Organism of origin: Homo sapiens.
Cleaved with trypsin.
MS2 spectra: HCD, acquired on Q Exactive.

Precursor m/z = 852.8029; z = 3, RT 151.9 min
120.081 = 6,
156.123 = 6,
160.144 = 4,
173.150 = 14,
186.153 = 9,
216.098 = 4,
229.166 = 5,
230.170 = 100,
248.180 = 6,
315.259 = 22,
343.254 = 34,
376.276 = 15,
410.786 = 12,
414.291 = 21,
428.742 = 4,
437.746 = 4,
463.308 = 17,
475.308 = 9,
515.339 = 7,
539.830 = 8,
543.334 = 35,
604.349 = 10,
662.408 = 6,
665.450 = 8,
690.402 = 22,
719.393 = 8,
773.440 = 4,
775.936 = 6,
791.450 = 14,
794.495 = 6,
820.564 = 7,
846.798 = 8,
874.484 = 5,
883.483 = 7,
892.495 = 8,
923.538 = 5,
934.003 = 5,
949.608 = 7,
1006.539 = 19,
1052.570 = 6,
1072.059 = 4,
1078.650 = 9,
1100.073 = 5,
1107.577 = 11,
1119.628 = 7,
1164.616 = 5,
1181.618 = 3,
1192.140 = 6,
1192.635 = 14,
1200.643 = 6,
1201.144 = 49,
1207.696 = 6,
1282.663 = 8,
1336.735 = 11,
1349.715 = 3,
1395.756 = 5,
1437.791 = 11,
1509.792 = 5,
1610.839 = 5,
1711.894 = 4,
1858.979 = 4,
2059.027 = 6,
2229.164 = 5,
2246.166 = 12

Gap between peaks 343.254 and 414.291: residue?
The residue matching the gap of 71.037 is alanine (A), residue mass 71.037.

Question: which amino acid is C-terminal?
That is lysine (K).

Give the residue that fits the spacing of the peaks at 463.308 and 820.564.
The match is lysine (K) with a TMT 6/10/11-plex tag: gap 357.256, residue mass 357.258.

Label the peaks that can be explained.
m/z 376.276: y1 +K(tmt)
m/z 463.308: y2 +S
m/z 820.564: y3 +K(tmt)
m/z 410.786: y3^2+
m/z 949.608: y4 +E
m/z 475.308: y4^2+
m/z 1078.650: y5 +E
m/z 539.830: y5^2+
m/z 1207.696: y6 +E
m/z 604.349: y6^2+
m/z 1336.735: y7 +E
m/z 1437.791: y8 +T
m/z 719.393: y8^2+
m/z 775.936: y9^2+ +L
m/z 883.483: y11^2+ +TN
m/z 934.003: y12^2+ +T
m/z 1072.059: y14^2+ +EF
m/z 1107.577: y15^2+ +A
m/z 343.254: b1 +(tmt)-I
m/z 414.291: b2 +A
m/z 543.334: b3 +E
m/z 690.402: b4 +F
m/z 791.450: b5 +T
m/z 892.495: b6 +T
m/z 1006.539: b7 +N
m/z 1119.628: b8 +L
m/z 1349.715: b10 +TE
m/z 773.440: b5-H2O
m/z 874.484: b6-H2O
m/z 315.259: a1
m/z 515.339: a3
m/z 662.408: a4
m/z 846.798: precursor-H2O^3+
m/z 216.098: int(TN)
m/z 120.081: imm. F
m/z 230.170: cleaved tag

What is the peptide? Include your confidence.
(tmt)-IAEFTTNLTEEEEK(tmt)SK(tmt) - 0.99

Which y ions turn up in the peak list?
y1, y2, y3, y4, y5, y6, y7, y8, y9, y11, y12, y14 and y15.